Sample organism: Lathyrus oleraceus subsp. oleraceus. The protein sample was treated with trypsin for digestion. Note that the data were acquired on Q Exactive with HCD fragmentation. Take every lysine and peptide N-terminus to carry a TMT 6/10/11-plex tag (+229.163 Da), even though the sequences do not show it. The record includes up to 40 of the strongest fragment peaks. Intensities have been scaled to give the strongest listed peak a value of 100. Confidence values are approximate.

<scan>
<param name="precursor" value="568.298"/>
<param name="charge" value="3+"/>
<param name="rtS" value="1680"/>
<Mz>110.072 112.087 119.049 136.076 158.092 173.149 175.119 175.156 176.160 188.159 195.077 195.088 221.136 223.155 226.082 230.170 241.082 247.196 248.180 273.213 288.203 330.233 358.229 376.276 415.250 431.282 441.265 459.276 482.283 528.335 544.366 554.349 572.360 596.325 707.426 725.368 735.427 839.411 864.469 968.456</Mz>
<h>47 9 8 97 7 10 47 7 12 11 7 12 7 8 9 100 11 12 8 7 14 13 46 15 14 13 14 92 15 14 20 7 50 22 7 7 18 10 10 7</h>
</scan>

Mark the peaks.
175.119  y1
288.203  y2
482.283  y4
596.325  y5
725.368  y6
839.411  y7
968.456  y8
358.229  b1
459.276  b2
572.360  b3
735.427  b4
864.469  b5
158.092  y1-NH3
441.265  b2-H2O
554.349  b3-H2O
330.233  a1
431.282  a2
544.366  a3
707.426  a4
195.088  int GH
110.072  imm. H
112.087  imm. R-NH3
136.076  imm. Y
230.170  intact tag

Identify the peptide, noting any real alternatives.
QTLYENENGHIR, high